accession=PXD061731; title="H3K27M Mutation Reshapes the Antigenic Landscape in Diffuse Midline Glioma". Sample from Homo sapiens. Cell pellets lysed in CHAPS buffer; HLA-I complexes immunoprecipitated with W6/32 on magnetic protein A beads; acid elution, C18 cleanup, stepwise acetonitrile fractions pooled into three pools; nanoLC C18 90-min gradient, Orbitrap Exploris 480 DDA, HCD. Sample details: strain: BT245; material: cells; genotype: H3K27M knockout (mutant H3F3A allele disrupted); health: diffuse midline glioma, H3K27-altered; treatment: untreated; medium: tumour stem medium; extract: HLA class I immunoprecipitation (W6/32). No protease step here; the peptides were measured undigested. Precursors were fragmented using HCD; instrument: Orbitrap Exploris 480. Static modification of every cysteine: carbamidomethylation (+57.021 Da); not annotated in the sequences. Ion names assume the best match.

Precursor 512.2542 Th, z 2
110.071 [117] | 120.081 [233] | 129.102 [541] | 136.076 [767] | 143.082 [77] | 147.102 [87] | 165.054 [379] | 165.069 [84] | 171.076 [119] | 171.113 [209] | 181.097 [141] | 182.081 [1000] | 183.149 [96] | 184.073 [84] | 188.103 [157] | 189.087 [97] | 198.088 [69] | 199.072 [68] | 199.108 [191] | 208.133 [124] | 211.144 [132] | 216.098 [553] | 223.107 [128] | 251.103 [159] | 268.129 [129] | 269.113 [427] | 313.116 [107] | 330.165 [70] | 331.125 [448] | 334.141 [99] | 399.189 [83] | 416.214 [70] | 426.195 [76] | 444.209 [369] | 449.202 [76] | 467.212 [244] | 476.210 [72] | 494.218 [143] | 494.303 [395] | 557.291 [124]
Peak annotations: 136.076: imm. Y, 171.076: int TS-H2O, 171.113: int PT-CO, 181.097: int PT-H2O, 182.081: y1, 183.149: int LP-CO, 188.103: a2, 189.087: int TS, 198.088: b2-H2O, 199.072: b2-NH3, 199.108: int PT, 211.144: int LP, 216.098: b2, 251.103: y2-H2O, 269.113: y2, 313.116: b3-H2O, 330.165: int TDL, 331.125: b3, 416.214: a4, 426.195: b4-H2O, 444.209: b4, 449.202: y4-H2O, 467.212: y4, 557.291: b5
Hits:
* NTDLLPTSY, probability 0.99
Explained intensity: 68% | Cleavages seen: 6 of 8 | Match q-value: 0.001 | Protein match: Dermatan-sulfate epimerase-like protein (DSEL, Q8IZU8) | Protein's organism: Homo sapiens | Neutral mass: 1022.494 Da | Stretches of unproven order: N1-T2, P6-T7